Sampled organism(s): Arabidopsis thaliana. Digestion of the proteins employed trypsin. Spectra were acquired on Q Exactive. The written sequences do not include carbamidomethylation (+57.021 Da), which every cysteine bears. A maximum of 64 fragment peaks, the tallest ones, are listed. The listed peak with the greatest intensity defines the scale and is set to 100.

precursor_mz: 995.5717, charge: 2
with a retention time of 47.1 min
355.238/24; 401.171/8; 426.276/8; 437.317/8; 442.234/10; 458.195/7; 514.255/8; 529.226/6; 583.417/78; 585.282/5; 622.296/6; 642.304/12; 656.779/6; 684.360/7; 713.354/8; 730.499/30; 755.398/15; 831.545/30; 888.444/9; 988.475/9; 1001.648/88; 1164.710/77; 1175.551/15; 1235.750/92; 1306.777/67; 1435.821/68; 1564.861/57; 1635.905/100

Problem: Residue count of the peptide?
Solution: It has 18 residues.

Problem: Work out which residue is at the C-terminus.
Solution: Lysine, symbol K.

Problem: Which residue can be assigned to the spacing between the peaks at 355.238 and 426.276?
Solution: They sit 71.038 apart, and that matches alanine (A) (residue mass 71.037).

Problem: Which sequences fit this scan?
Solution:
  ILQAEEAAYGLTFPLLLK (0.99)

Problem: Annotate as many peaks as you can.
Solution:
355.238 → b3
401.171 → int(AEEA)
426.276 → b4
437.317 → int(PLLL)
442.234 → int(LQAE)
583.417 → y5
684.360 → b6
730.499 → y6
755.398 → b7
831.545 → y7
1001.648 → y9
1164.710 → y10
1235.750 → y11
1306.777 → y12
1435.821 → y13
1564.861 → y14
1635.905 → y15

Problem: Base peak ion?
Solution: m/z 1635.905 is due to y15, that is, the last 15 residues (AEEAAYGLTFPLLLK), charge 1+.